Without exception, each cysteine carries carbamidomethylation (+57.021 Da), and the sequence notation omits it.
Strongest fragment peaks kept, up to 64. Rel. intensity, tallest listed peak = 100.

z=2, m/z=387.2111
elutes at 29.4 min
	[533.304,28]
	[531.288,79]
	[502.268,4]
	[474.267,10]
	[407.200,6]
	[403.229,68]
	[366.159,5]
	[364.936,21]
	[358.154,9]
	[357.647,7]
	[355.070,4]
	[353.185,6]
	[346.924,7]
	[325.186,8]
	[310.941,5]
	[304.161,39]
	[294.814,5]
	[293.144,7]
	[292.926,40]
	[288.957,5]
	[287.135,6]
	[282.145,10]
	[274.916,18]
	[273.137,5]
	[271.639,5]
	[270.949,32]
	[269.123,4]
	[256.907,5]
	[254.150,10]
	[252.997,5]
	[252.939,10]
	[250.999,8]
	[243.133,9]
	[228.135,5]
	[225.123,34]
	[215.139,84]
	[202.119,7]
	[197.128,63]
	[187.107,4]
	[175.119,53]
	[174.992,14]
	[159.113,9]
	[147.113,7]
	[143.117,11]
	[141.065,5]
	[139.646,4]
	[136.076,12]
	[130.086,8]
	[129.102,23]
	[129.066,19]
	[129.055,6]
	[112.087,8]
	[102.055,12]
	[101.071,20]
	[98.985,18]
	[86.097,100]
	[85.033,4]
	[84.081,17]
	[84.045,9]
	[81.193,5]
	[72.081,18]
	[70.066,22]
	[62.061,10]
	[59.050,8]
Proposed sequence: ELGAVER, confident
Elemental formula: C32H56N10O12
Intensity explained: 53%
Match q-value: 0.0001
From protein: NH(3)-dependent NAD(+) synthetase (nadE, A0ABN3ZMI8)
Position in protein: 196-202
Organism: Bacillus atrophaeus
Residues whose order the peaks leave open: E1-L2
Peak annotations: imm. L/I at 86.097; a2 at 215.139; y5 at 531.288; y3 at 403.229; y1 at 175.119; y2 at 304.161; b2-H2O at 225.123; int. GA-CO at 101.071; int. GA at 129.066; imm. V at 72.081; a1 at 102.055; b3-H2O at 282.145; y4 at 474.267; imm. E-H2O at 84.045; b2 at 243.133; imm. R-NH3 at 112.087; y2-NH3 at 287.135; b4-H2O at 353.185; int. GAV at 228.135

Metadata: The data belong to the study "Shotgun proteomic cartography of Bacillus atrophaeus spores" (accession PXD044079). Sample organism: Bacillus atrophaeus ATCC 9372. Recorded for this sample: strain: ATCC 9372; material: spores; extract: SDS-PAGE single band, trypsin digest. Proteolysis was carried out with trypsin. Measurements were performed with Q Exactive HF as the instrument.